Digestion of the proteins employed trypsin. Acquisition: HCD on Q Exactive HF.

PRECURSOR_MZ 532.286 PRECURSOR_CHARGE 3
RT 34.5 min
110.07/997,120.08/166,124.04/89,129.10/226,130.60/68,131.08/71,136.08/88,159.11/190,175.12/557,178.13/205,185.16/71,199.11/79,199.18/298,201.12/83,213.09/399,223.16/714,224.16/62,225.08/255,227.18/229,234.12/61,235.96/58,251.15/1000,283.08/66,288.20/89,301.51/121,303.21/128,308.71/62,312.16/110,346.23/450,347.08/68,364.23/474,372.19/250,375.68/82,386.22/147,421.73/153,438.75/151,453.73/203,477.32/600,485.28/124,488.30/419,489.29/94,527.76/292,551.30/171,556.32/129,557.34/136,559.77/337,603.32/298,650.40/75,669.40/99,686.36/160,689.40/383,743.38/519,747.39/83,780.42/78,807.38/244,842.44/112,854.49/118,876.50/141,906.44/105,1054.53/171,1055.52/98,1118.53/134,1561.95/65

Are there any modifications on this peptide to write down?
Yes. Present: oxidation on M9.

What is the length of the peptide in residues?
The peptide has 14 residues.

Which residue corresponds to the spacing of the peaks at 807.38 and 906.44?
The gap comes to 99.06. The residue that fits is valine (V), residue mass 99.07.

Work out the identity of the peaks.
175.12 y1 | 303.21 y2 | 488.30 y4 | 603.32 y5 | 375.68 y6^2 | 807.38 y7 | 906.44 y8 | 453.73 y8^2 | 1118.53 y10 | 559.77 y10^2 | 251.15 b2 | 364.23 b3 | 477.32 b4 | 689.40 b6 | 686.36 y6-CH4SO | 743.38 y7-CH4SO | 421.73 y8-CH4SO^2 | 1054.53 y10-CH4SO | 527.76 y10-CH4SO^2 | 346.23 b3-H2O | 223.16 a2 | 199.18 int LI-CO | 213.09 int PD | 227.18 int LI | 110.07 H immonium

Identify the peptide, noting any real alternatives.
HLIIPDVGM(ox)DGQKR
Posterior probability: 0.99
Next best: n/a

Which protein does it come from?
Adenylyltransferase/sulfurtransferase MoeZ (moeZ, A0ABY6IB72), residues 24 to 37.